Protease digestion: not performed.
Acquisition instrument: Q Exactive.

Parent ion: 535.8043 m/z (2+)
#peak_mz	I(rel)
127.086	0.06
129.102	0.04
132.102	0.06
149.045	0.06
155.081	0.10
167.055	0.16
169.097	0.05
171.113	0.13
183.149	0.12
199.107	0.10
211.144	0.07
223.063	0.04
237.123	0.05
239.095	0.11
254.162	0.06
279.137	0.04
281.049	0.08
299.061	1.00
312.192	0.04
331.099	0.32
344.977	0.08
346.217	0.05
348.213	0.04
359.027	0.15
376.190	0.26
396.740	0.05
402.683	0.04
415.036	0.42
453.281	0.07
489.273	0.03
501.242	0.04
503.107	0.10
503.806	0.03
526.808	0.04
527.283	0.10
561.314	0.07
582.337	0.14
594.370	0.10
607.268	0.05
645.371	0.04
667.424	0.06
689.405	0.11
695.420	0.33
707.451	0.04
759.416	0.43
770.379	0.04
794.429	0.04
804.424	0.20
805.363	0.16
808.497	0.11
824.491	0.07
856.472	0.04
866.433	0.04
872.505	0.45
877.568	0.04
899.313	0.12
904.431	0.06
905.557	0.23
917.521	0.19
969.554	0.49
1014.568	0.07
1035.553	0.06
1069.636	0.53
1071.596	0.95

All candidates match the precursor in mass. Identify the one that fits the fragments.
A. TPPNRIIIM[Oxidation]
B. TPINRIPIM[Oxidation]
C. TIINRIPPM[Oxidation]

B, TPINRIPIM[Oxidation]. Matched b and y ions per candidate: 7 for A, 15 for B and 5 for C.

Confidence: 0.99
Peak assignments:
* 279.137 = y2+
* 376.190 = y3+
* 489.273 = y4+
* 645.371 = y5+
* 759.416 = y6+
* 872.505 = y7+
* 969.554 = y8+
* 199.107 = b2+
* 312.192 = b3+
* 582.337 = b5+
* 695.420 = b6+
* 348.213 = b6++
* 396.740 = b7++
* 905.557 = b8+
* 453.281 = b8++
* 171.113 = a2+
* 667.424 = a6+
* 503.806 = precursor-CH4SO++
* 594.370 = int PINRI